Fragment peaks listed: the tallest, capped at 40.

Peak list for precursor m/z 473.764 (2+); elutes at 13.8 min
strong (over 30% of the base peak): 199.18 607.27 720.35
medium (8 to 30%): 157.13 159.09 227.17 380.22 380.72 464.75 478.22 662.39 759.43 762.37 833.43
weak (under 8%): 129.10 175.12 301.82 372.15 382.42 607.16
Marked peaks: 175.12 y1 | 478.22 y4 | 607.27 y5 | 720.35 y6 | 833.43 y7 | 227.17 b2 | 199.18 a2
Top hit: LLLESSER
Assignment confidence: 99%
Mods: none; Formula: C40H71N11O15; Monoisotopic mass: 945.5131 Da; Bond coverage: 5 of 7; From protein: Beta sliding clamp (dnaN, A0A4P9C9Z4); Protein's organism: Eubacterium maltosivorans; Residues the ladder does not order: S5-E7

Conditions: The sample originates from Eubacterium maltosivorans. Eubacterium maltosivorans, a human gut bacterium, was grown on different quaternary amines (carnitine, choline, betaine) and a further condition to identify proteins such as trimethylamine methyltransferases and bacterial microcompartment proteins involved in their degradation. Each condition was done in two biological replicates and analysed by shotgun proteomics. Experimental condition: material: cells; medium: basal medium with 2.5 g/L peptone and 2.5 g/L yeast extract; time: late exponential phase. The enzyme used for digestion was trypsin. Tandem mass spectra were obtained on Orbitrap Exploris 480 by means of HCD fragmentation.